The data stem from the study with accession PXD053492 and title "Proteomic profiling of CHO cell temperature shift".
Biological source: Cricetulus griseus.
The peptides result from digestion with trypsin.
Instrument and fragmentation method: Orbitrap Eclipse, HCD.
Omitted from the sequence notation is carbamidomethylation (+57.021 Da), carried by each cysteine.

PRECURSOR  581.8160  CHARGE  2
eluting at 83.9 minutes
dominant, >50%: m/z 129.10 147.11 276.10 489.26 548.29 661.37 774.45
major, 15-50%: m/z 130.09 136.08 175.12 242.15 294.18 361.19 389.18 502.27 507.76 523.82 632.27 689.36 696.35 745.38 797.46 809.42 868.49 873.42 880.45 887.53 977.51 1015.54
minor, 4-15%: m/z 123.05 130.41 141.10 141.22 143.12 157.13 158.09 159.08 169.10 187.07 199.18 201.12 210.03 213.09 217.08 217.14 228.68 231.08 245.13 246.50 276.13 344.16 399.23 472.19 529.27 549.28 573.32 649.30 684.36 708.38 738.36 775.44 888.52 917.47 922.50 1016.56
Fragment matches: y1-H2O 129.10, y1-NH3 130.09, y1 147.11, b3 276.10, a4 361.19, b4 389.18, b5 502.27, y6 548.29, y7 661.37, y8 774.45, y9 887.53
Hits:
* SGMIILGGGMVK, 99%
PTMs: none | Molecular formula: C50H91N13O14S2 | Monoisotopic mass: 1161.6250 Da | Mass error: -6.5 ppm | Explained intensity: 39% | Bonds covered: 5 of 11 | Protein match: Deoxyhypusine synthase (Dhps, G3HCV7) | Observed mass: 1161.617 Da | Order taken from the database: S1-M3, G7-V11